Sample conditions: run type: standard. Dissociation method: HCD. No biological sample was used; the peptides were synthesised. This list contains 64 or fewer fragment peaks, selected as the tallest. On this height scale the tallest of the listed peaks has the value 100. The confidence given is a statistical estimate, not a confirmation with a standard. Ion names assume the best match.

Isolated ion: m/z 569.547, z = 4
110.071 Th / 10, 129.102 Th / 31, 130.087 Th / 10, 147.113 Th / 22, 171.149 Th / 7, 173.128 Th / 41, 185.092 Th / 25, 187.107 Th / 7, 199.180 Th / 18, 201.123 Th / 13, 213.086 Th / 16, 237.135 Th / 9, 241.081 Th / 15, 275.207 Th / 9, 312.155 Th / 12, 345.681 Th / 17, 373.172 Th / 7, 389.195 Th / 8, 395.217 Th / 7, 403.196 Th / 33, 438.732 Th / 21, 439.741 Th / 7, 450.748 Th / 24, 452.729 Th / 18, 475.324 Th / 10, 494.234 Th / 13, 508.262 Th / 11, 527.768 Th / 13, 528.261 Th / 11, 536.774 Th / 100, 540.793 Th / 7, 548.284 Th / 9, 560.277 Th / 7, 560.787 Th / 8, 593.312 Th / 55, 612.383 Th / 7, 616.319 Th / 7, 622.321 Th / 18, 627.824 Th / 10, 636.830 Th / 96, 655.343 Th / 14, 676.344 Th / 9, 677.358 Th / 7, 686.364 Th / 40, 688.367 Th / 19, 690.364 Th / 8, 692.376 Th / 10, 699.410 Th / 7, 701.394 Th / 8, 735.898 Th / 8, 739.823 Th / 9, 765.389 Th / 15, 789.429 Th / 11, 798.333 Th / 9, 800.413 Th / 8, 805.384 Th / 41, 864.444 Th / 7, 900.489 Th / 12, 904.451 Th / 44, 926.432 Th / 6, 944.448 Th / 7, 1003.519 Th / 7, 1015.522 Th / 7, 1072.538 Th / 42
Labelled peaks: y1+ 147.113; y2+ 275.207; y4+ 475.324; y5+ 612.383; y6+ 699.410; y8+ 900.489; y8++ 450.748; y9+ 1015.522; y9++ 508.262; y10+ 1072.538; y10++ 536.774; y11++ 593.312; y12++ 636.830; y13++ 686.364; y14++ 735.898; y15++ 800.413; y16++ 864.444; y17+++ 622.321; y18+++ 655.343; y19+++ 688.367; y20++++ 540.793; b2+ 213.086; b3+ 312.155; b5+ 548.284; b6+ 676.344; b7+ 805.384; b7++ 403.196; b8+ 904.451; b8++ 452.729; b9+ 1003.519; b18++ 944.448; y1-H2O+ 129.102; y1-NH3+ 130.087; y10-H2O++ 527.768; y10-NH3++ 528.261; y12-H2O++ 627.824; y13-H2O++ 677.358; a2+ 185.092; int SL-CO 173.128; int VS 187.107; int SL 201.123; int VH 237.135; int SLGD 373.172; int VHQE 494.234; imm. H 110.071
Potential peptides:
1) DPVVHQEVVSLGDSNSHSLKK [almost certain]
Monoisotopic mass: 2274.1604 Da | Backbone bonds with an ion: 19 of 20 | Residues the ladder does not order: S14-N15